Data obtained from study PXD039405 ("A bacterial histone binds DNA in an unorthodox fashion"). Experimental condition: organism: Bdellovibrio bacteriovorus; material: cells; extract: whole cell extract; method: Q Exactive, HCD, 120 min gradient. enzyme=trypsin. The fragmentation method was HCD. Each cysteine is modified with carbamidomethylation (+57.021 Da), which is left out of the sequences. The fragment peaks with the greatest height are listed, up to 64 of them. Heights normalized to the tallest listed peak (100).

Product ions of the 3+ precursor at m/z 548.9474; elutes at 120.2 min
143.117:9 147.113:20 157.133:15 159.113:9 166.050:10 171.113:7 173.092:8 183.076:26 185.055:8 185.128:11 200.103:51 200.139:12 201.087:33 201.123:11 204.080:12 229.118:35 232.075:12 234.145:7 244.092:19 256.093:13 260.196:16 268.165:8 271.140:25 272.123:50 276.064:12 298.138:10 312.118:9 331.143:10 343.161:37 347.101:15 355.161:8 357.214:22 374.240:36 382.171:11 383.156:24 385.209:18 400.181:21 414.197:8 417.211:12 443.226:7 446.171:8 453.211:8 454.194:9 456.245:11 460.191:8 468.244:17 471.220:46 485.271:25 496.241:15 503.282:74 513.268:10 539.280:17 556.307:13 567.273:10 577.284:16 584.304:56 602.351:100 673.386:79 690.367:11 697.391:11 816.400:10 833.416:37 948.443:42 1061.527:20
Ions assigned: 143.117: int AV-CO, 147.113: y1, 157.133: int AI-CO, 171.113: int AV, 173.092: int AE-CO, 183.076: b2-NH3, 185.128: int AI, 200.103: b2, 201.087: int AE, 201.123: int LD-CO, 204.080: int CA-CO, 229.118: int LD, 232.075: int CA, 244.092: int EN, 260.196: y2, 271.140: b3, 272.123: int AEA, 276.064: int DC, 331.143: int CAV, 343.161: int VEN, 347.101: int DCA, 357.214: y3-NH3, 374.240: y3, 382.171: b4-H2O, 383.156: b4-NH3, 385.209: int AEAI, 400.181: b4, 414.197: int AVEN, 417.211: y7++, 443.226: a5, 446.171: int DCAV, 453.211: b5-H2O, 454.194: b5-NH3, 456.245: int VENI, 471.220: b5, 485.271: y4-H2O, 503.282: y4, 556.307: a6, 567.273: b6-NH3, 584.304: b6, 602.351: y5, 673.386: y6, 697.391: b7, 833.416: y7, 948.443: y8, 1061.527: y9
Matches: {"AQAEAILDCAVENIK": "99%"}
Chemical formula: C69H117N19O25S | Error: +0.9 ppm | Explained intensity: 85% | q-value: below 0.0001 | Protein: DNA-binding protein (B9G79_02555, A0A1Z3N4X0) | Order taken from the database: A1-Q2